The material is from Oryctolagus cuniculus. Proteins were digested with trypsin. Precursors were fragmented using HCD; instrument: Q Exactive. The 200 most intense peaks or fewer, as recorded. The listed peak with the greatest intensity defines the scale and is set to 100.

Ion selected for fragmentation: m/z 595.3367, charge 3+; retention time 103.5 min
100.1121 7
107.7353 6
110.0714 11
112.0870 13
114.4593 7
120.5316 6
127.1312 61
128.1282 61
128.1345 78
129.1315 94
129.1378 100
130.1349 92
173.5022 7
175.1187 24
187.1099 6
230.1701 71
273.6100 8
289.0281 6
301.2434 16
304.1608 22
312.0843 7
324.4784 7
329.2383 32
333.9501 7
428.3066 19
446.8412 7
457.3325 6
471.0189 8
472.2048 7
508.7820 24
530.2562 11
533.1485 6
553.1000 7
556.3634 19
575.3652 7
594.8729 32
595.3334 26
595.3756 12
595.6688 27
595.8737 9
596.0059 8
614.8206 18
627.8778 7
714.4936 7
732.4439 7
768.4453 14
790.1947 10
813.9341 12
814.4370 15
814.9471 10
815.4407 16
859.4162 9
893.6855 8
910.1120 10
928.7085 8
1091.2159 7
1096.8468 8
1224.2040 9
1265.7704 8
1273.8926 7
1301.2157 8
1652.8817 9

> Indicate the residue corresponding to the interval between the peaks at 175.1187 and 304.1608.
Delta = 129.0421; match: glutamate (E) (residue mass 129.0426).

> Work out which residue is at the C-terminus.
Arginine [R].

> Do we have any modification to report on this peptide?
Yes, a TMT 6/10/11-plex tag on the N-terminus and a TMT 6/10/11-plex tag on K7.

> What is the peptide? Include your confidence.
* [TMT6plex]-VVQPDEK[TMT6plex]PEER, probability 0.99

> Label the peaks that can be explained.
Imm-R-NH3 at 112.0870, tag reporter at 127.1312, tag reporter at 128.1282, tag reporter at 128.1345, tag reporter at 129.1315, tag reporter at 129.1378, tag reporter at 130.1349, y1+ at 175.1187, intact tag at 230.1701, a1+ at 301.2434, y2+ at 304.1608, b1+ at 329.2383, b2+ at 428.3066, y6++ at 508.7820, y4+ at 530.2562, b3+ at 556.3634, prec+++ at 595.3334, prec+++ 13C at 595.6688, prec+++ 13C2 at 596.0059, y8++ at 614.8206, b7++ at 627.8778, b5+ at 768.4453

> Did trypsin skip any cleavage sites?
None were missed.